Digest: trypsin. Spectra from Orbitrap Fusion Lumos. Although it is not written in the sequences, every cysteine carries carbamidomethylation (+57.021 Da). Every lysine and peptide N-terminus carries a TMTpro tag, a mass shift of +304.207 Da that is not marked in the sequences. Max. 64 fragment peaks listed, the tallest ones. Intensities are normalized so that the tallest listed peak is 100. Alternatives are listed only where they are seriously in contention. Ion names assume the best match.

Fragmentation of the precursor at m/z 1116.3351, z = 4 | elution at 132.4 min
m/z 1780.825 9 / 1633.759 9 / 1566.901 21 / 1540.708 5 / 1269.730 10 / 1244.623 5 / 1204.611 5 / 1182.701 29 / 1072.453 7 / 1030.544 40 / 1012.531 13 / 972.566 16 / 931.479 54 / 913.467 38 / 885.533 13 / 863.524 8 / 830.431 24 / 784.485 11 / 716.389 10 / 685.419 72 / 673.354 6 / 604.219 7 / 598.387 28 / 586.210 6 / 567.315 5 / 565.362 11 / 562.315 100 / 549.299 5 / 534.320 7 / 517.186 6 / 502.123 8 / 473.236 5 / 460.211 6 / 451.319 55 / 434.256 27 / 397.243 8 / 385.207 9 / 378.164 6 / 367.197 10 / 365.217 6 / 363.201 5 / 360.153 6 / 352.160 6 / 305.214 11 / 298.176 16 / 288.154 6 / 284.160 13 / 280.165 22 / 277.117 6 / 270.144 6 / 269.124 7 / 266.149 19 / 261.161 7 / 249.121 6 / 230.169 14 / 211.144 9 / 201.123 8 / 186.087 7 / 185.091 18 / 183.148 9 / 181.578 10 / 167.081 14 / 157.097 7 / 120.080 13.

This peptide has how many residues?
It contains 37 residues.

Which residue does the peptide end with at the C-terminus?
Lysine, written K.

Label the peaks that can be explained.
y1 (451.32); y2 (598.39); y3 (685.42); y4 (784.49); y5 (885.53); y6 (972.57); y8 (1182.70); y9 (1269.73); y12 (1566.90); b1 (434.26); b2 (562.32); b4 (716.39); b5 (830.43); b6 (931.48); b7 (1030.54); b9 (1204.61); b13 (1633.76); b14 (1780.83); b6-18 (913.47); b7-18 (1012.53); a2 (534.32); PS-28 internal (157.10); PS-18 internal (167.08); LP-28 internal (183.15); PS internal (185.09); GQ internal (186.09); TV internal (201.12); LP internal (211.14); FE-28 internal (249.12); LF internal (261.16); PSV-18 internal (266.15); PGN internal (269.12); TVS-18 internal (270.14); FE internal (277.12); SLP-18 internal (280.17); PSV internal (284.16); TVS internal (288.15); SLP internal (298.18); DFP internal (360.15); FET internal (378.16); SLPS internal (385.21); PSVL internal (397.24); PSVLFE internal (673.35); immonium F (120.08); intact tag (305.21)

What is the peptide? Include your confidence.
EQPGNTVSSGQEDFPSVLFETAASLPSLSPLSTVSFK
Posterior probability: 99%
Competing matches: none

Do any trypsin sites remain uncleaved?
There are none.